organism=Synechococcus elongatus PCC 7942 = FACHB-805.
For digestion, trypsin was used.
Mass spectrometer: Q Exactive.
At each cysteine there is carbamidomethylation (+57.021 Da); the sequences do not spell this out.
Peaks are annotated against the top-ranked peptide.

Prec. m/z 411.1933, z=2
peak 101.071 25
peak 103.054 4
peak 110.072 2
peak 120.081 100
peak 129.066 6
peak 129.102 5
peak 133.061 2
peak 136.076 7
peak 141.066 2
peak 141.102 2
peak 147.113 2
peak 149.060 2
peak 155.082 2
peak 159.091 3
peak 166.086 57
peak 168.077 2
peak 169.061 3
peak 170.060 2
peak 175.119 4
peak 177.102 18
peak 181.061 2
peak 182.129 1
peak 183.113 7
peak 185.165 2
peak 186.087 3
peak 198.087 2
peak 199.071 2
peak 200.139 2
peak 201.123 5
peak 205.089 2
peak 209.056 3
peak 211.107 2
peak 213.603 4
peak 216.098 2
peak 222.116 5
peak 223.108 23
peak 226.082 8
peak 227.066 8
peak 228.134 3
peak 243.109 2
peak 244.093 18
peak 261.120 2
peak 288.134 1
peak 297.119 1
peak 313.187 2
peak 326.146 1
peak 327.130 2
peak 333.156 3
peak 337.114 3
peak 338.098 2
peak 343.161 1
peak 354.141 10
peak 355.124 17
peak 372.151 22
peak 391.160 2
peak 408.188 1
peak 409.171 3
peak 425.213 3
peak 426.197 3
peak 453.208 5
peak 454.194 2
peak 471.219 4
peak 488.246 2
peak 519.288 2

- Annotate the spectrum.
  166.086: y1 +F, 223.108: y2 +G, 244.093: b2 +QD, 372.151: b3 +Q, 471.219: b4 +V, 333.156: y3-H2O, 226.082: b2-H2O, 227.066: b2-NH3, 354.141: b3-H2O, 355.124: b3-NH3, 453.208: b4-H2O, 454.194: b4-NH3, 101.071: a1, 216.098: a2, 186.087: int(QG), 200.139: int(QV-CO), 228.134: int(QV), 343.161: int(DQV), 120.081: imm F

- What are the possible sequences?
  QDQVQGF - fairly confident, 95%

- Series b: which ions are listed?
  b2, b3 and b4.

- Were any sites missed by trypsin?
  No, none.

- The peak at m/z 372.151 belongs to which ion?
  Peak at m/z 372.151, assigned b3: the first 3 residues (QDQ), charge 1+.